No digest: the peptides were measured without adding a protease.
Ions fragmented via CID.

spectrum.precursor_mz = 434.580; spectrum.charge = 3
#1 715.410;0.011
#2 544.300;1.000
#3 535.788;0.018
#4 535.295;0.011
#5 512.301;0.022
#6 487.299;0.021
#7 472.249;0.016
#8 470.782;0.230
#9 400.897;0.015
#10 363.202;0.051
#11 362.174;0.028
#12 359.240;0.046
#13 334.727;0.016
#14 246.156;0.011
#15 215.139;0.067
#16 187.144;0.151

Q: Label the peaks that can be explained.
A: a(2) = 187.144 | b(2) = 215.139 | y(2) = 246.156 | y(3) = 359.240 | b(3) = 362.174 | y(9)(3+) = 363.202 | y(10)(3+) = 400.897 | y(8)(2+) = 470.782 | b(8)(2+) = 472.249 | y(4) = 487.299 | y(9)-CH4SO(2+) = 512.301 | y(9)-H2O(2+) = 535.295 | y(9)-NH3(2+) = 535.788 | y(9)(2+) = 544.300 | y(6) = 715.410

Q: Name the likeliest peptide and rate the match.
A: TIM[Oxidation]PKDIQLAR 0.99